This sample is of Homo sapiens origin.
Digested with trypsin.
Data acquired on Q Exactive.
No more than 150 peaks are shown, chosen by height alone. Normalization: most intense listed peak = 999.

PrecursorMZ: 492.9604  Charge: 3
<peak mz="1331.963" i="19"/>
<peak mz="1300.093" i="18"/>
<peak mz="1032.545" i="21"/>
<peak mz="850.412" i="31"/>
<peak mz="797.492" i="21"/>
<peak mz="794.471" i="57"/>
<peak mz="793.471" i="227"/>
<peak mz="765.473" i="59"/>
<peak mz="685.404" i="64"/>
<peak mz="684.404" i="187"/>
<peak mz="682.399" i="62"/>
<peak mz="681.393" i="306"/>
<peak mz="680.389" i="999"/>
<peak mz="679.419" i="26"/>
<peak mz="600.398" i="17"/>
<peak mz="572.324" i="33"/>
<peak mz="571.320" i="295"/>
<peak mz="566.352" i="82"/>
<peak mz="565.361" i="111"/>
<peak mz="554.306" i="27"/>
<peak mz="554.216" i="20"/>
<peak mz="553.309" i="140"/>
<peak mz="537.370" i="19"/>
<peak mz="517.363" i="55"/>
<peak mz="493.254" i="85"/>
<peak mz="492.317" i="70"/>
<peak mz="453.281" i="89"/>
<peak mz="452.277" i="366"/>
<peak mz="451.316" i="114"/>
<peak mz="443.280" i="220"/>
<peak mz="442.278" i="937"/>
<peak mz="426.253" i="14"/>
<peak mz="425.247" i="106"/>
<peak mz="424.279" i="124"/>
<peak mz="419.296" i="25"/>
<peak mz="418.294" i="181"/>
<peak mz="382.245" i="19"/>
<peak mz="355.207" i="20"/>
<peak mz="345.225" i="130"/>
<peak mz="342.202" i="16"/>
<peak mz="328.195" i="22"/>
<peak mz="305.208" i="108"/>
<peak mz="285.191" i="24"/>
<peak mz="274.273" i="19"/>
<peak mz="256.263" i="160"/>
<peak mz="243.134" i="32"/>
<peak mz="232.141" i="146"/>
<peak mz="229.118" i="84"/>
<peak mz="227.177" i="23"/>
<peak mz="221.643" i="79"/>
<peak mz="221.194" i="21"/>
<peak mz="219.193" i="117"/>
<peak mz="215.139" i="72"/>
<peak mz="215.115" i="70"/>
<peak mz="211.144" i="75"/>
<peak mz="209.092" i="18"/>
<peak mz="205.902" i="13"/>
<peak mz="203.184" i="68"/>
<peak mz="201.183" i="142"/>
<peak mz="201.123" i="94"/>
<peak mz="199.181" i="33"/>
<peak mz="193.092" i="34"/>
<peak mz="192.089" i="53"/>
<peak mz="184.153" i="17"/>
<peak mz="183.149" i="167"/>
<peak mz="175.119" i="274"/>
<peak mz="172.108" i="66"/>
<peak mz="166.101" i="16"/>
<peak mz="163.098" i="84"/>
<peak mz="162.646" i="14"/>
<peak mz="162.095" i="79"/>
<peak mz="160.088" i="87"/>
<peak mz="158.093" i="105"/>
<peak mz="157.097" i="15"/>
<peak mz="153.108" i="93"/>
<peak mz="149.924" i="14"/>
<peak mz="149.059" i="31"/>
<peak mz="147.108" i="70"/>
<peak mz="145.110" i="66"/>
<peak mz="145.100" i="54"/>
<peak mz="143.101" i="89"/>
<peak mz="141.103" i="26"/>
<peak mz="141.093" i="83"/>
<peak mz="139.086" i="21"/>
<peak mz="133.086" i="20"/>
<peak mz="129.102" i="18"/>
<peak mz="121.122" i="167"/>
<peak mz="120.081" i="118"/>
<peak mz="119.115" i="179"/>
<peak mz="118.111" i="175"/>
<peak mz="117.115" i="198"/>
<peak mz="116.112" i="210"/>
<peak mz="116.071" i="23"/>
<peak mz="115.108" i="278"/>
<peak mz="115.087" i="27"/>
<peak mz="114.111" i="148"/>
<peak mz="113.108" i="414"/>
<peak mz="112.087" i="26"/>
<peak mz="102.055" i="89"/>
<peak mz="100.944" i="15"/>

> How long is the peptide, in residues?
10 residues in total.

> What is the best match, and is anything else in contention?
#1 [iTRAQ8plex]-FLDLLEPLGR: 99%

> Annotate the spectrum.
b3: 680.39
y4: 442.28
reporter ion: 113.11
b1: 452.28
b3 M+1: 681.39
y5: 571.32
reporter ion: 115.11
y1: 175.12
b4: 793.47
y4 M+1: 443.28
reporter ion: 116.11
reporter ion: 117.12
y6: 684.40
reporter ion: 119.12
reporter ion: 118.11
reporter ion: 121.12
internal-PL-CO: 183.15
reporter ion: 114.11
y2: 232.14
y5-H2O: 553.31
y3: 345.23
b2: 565.36
y4-NH3: 425.25
y1-NH3: 158.09
internal-LD-CO: 201.12
b1 M+1: 453.28
immonium E: 102.06
internal-LD: 229.12
y4^2+: 221.64
internal-PL: 211.14
internal-LE-CO: 215.14
y2-NH3: 215.12
y6 M+1: 685.40
b3 M+2: 682.40
b4 M+1: 794.47
y5 M+1: 572.32
internal-LL-CO: 199.18
internal-LE: 243.13
immonium R-NH3: 112.09
internal-LL: 227.18
y3-NH3: 328.20
y7: 797.49
a2: 537.37
internal-PL-CO M+1: 184.15
internal-LDL: 342.20
y4-NH3 M+1: 426.25

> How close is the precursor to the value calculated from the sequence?
m/z (calc) = 492.9624; error = -4.1 ppm.

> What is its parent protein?
Spectrin beta chain, erythrocytic (SPTB, P11277), residues 1460 to 1469.

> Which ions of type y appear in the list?
y1, y2, y3, y4, y5, y6 and y7.

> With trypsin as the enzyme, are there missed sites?
None.